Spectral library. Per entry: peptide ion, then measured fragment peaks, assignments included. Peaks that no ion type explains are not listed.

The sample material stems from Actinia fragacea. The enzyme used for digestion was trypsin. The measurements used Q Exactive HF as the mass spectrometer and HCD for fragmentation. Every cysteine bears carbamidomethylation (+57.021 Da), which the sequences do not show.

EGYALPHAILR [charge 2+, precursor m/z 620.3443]
102.055	35	a1
110.071	74	immonium H
136.075	320	immonium Y
157.133	45	int(AL-CO)
159.076	19	a2
169.060	21	b2-H2O
175.118	100	y1
185.128	38	int(AL)
187.071	67	b2
207.112	44	int(YA-CO)
221.091	28	int(GY)
235.106	40	int(YA)
235.118	66	int(PH)
288.202	33	y2
292.128	68	int(GYA)
305.194	69	y5²⁺
306.155	29	int(PHA)
322.139	16	a3
322.186	16	int(HAI)
332.123	198	b3-H2O
350.133	177	b3
353.720	121	y6²⁺
393.175	33	a4
401.286	31	y3
403.159	77	b4-H2O
405.212	14	int(GYAL)
419.238	37	int(ALPH)
421.170	82	b4
472.322	86	y4
532.320	24	int(PHAIL)
609.379	66	y5
611.340	20	prec-H2O²⁺
689.405	47	y6-NH3
706.432	999	y6
819.516	139	y7
890.552	133	y8
1053.615	18	y9
Match confidence: 99%